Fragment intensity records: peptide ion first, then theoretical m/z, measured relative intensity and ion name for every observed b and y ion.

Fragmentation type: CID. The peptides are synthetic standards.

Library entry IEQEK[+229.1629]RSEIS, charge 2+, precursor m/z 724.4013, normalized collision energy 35
243.134	2	b2
371.193	1	b3
429.250	2	b5²⁺
435.209	1	y4
474.787	38	y6²⁺
500.235	2	b4
507.301	9	b6²⁺
539.309	2	y7²⁺
550.817	11	b7²⁺
591.310	4	y5
603.338	52	y8²⁺
615.338	100	b8²⁺
667.859	6	y9²⁺
671.880	48	b9²⁺
857.493	4	b5
948.568	2	y6
1205.669	1	y8

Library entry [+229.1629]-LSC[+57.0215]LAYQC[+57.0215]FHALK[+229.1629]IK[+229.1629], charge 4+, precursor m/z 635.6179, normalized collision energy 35
188.642	1	y1²⁺
245.184	1	y2²⁺
343.254	11	b1
344.251	4	y5³⁺
376.276	51	y1
389.937	11	y6³⁺
423.812	14	y3²⁺
430.286	3	b2
438.960	9	y7³⁺
480.355	51	y4²⁺
489.360	46	y2
492.304	17	y8³⁺
515.873	100	y5²⁺
534.990	8	y9³⁺
584.403	71	y6²⁺
589.344	30	y10³⁺
590.317	28	b3
650.718	5	y12³⁺
657.937	55	y7²⁺
684.371	31	b13³⁺
703.401	27	b4
704.062	9	y13³⁺
722.065	22	b14³⁺
733.072	10	y14³⁺
737.952	94	y8²⁺
755.363	19	b10²⁺
774.438	73	b5
790.881	12	b11²⁺
801.981	26	y9²⁺
846.618	3	y3
847.423	7	b12²⁺
883.513	27	y10²⁺
919.032	8	y11²⁺
937.501	17	b6
959.702	3	y4
975.574	1	y12²⁺
1026.052	6	b13²⁺
1030.739	3	y5
1065.560	7	b7
1099.105	2	y14²⁺
1225.591	3	b8
1372.659	4	b9

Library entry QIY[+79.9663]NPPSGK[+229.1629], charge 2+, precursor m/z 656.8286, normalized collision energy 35
242.150	3	b2
309.195	6	y4²⁺
357.721	78	y5²⁺
376.276	20	y1
414.742	13	y6²⁺
433.297	26	y2
485.180	8	b3
520.329	13	y3
536.257	15	y7²⁺
592.799	12	y8²⁺
599.223	51	b4
617.382	80	y4
696.275	6	b5
714.435	100	y5
793.328	1	b6
828.478	13	y6
880.360	3	b7
937.382	4	b8
1071.507	14	y7
1184.591	1	y8